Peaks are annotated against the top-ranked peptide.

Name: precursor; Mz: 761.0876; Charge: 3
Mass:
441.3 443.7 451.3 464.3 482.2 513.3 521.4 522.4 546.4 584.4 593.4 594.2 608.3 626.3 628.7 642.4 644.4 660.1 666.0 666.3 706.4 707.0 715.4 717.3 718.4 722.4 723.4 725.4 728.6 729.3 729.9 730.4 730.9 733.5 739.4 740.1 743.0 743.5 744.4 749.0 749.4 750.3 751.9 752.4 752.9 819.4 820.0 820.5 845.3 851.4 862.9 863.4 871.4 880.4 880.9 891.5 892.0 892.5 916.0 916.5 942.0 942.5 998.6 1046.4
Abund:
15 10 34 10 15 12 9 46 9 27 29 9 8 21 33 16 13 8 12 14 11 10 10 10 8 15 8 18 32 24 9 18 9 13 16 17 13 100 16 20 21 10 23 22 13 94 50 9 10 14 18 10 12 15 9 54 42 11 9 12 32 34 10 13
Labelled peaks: 819.4 -> y9++, 891.5 -> y11++, 522.4 -> y2+, 451.3 -> y1+, 628.7 -> y12+++, 942.0 -> y12++, 593.4 -> y3+, 626.3 -> b7-H2O+, 862.9 -> y10++, 482.2 -> b5-H2O+, 722.4 -> y4+, 880.4 -> b14++, 851.4 -> y5+, 644.4 -> b7+, 998.6 -> b10+ or y13++, 916.0 -> b15++, 594.2 -> y3+ iso1, 723.4 -> y4+ iso1
Proposed sequence: EGVLTGSPEQK[+304.2071]EEAAK[+304.2071]
Reliability: near certain, 99%
Runners-up: -
Mods: a TMTpro tag on K11 and a TMTpro tag on K16 | Chemical formula: C86[13C]14H167N21[15N]4O34 | Monoisotopic mass: 2280.2458 Da | Matched intensity: 37% | Neutral mass: 2280.241 Da

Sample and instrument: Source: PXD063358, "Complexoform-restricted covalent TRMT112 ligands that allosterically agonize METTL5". Sample source (organism): Homo sapiens. Experimental condition: strain: Ramos; material: cells; extract: streptavidin enrichment of probe-labelled proteins (protein-directed ABPP); method: TMT multiplex, MS3, Orbitrap; multiplexed conditions: DMSO or competitors FWG-1A, FWG-1B, FWG-2A, FWG-2B (50 µM, 3 h) followed by alkyne probes FWG-3A, FWG-3B, FWG-4A, FWG-4B (10 µM, 1 h); fraction: 04. Digestion was done with trypsin. Fragmentation mode: CID. Fragments were measured at unit resolution, so match them within 0.5 m/z.